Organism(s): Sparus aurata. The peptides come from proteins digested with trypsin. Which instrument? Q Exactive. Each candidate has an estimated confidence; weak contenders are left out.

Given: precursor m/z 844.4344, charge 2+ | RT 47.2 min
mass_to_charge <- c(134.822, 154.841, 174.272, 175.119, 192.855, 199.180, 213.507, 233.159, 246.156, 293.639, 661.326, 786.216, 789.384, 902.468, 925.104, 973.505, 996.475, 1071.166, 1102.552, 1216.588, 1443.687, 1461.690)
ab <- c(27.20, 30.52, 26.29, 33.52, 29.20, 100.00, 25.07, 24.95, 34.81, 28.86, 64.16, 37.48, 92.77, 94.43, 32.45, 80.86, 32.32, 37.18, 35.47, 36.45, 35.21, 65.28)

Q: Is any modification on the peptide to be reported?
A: No reportable modification.

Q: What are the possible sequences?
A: IISGTNEALQETGGAAR
Confidence: 99%

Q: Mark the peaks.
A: 175.119 = y1; 199.180 = a2; 246.156 = y2; 661.326 = y7; 789.384 = y8; 902.468 = y9; 973.505 = y10; 1102.552 = y11; 1216.588 = y12; 1443.687 = y15-H2O; 1461.690 = y15

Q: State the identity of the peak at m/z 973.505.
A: It is y10 at m/z 973.505: the last 10 residues (ALQETGGAAR), charge 1+.